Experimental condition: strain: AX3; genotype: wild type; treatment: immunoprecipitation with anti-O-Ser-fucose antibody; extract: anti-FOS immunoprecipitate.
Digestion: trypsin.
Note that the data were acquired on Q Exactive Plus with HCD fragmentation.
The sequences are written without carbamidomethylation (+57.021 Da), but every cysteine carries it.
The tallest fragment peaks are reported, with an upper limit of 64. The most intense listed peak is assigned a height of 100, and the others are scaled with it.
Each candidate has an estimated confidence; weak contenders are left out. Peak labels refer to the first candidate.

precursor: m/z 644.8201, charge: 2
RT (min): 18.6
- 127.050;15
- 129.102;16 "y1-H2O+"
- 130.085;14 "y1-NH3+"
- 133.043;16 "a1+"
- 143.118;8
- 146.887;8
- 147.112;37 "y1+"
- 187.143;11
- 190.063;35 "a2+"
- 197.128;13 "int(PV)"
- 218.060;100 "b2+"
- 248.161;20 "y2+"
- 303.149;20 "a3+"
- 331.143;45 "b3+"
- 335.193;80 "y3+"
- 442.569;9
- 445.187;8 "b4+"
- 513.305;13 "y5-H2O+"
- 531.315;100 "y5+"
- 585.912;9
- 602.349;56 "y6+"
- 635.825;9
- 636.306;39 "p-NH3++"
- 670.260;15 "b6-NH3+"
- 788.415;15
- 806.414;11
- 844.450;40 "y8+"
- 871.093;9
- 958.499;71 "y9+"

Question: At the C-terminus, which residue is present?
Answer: Lysine, symbol K.

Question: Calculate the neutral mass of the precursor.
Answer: It is 1287.626 Da, since (m/z − 1.00728) × 2 gives that value.

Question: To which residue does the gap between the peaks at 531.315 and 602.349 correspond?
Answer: They sit 71.034 apart, and that matches alanine (A) (residue mass 71.037).

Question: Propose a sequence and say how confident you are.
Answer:
  CGINNQAPVSTK 99%